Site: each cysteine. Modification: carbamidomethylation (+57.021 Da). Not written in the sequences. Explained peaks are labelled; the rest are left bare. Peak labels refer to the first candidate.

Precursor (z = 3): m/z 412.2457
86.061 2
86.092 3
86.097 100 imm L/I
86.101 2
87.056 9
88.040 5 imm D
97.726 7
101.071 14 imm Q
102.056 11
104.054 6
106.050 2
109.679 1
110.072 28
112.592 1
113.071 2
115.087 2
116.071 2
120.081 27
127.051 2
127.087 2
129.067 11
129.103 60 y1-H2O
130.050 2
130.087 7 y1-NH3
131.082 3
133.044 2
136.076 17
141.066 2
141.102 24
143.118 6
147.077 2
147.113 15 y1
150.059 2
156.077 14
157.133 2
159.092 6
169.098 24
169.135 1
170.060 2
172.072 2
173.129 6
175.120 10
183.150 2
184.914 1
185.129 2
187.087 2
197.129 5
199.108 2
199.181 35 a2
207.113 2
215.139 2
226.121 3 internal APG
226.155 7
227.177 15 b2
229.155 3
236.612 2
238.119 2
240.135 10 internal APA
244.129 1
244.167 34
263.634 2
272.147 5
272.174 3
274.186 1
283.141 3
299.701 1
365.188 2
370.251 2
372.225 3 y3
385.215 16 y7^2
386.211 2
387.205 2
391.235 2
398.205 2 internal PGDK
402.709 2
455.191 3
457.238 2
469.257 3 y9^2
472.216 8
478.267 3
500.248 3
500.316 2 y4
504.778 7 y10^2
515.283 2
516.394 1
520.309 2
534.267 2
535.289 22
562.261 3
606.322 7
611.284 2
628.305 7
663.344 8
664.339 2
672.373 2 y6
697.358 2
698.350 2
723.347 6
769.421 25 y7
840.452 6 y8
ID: LIAPAPGDKPQK
Confidence: probable, 95%
Elemental formula: C56H95N15O16
Mass error: +5.8 ppm
Backbone bonds with an ion: 8 of 11
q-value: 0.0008
Source protein: Uncharacterized protein (NEMVEDRAFT_v1g243754, A7S9H4)
Protein's organism: Nematostella vectensis
Measured neutral mass: 1233.715 Da

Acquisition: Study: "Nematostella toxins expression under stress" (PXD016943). The sample is from Nematostella vectensis. Recorded for this sample: material: whole polyps (3 females pooled); strain: North Carolina population; treatment: control (20 °C, normal conditions). Digestion was done with trypsin. Run on Q Exactive, fragmented with HCD.